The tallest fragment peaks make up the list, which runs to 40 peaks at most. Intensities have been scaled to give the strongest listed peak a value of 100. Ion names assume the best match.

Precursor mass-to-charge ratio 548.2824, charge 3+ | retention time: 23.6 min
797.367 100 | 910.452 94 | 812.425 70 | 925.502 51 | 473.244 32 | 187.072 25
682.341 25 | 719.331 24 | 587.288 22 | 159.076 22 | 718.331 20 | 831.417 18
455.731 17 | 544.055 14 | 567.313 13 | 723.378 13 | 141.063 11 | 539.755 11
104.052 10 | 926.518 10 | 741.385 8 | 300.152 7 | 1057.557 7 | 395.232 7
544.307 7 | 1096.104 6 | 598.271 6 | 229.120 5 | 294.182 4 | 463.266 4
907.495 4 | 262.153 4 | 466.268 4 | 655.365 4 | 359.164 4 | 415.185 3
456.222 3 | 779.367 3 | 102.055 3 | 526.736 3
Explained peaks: {"y2": 262.153, "y4": 473.244, "y5": 587.288, "y6": 718.331, "y7": 831.417, "b7": 741.385, "b8": 812.425, "b9": 925.502, "b9^2": 463.266, "y3-NH3": 359.164, "y4-NH3": 456.222, "b7-H2O": 723.378, "b9-H2O": 907.495, "b13-H2O^2": 682.341, "SA internal": 159.076, "AD internal": 187.072, "M immonium": 104.052}
Best match: RPITADSALMNPNSR (90%)
Modified residues: none | Elemental formula: C67H115N23O23S | Theoretical neutral mass: 1641.8257 Da | Mass error: -0.2 ppm | Explained intensity: 48% | Cleavages seen: 6 of 14 | Observed mass: 1641.825 Da

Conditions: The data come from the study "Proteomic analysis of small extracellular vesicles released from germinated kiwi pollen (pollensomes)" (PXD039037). This sample is of Actinidia chinensis origin. EVs pelleted by ultracentrifugation (100000 g) from germination medium, lysed in RIPA, S-trap trypsin digestion, RP-HPLC (C18 microflow) on TripleTOF 6600+, data-dependent acquisition (Top 30). Protease for the digest: trypsin. Spectra were acquired on TripleTOF 6600.